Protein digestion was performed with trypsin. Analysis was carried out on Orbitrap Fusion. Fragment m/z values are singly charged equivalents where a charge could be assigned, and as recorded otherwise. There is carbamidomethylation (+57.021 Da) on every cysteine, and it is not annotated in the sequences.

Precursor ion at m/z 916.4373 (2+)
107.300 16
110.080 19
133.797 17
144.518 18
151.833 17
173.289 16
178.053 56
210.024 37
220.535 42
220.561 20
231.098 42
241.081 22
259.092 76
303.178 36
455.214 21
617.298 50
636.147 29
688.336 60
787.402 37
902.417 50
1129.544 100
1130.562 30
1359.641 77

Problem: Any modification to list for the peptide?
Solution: Negative.

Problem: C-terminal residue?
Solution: R, arginine.

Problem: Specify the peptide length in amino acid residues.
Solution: Residues: 17.

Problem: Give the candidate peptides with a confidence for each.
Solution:
  EELTTEGGLDVAGQEQR: 0.99

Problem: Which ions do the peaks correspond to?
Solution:
m/z 231.10: a2
m/z 241.08: b2-18
m/z 259.09: b2
m/z 303.18: y2
m/z 455.21: b4-18
m/z 617.30: y5
m/z 688.34: y6
m/z 787.40: y7
m/z 902.42: y8
m/z 1129.54: y11
m/z 1359.64: y13

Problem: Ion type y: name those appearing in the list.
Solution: y2, y5, y6, y7, y8, y11 and y13.

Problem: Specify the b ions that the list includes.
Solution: b2.

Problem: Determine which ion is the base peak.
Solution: The signal at m/z 1129.544 is annotated y11: the last 11 residues (GGLDVAGQEQR), charge 1+.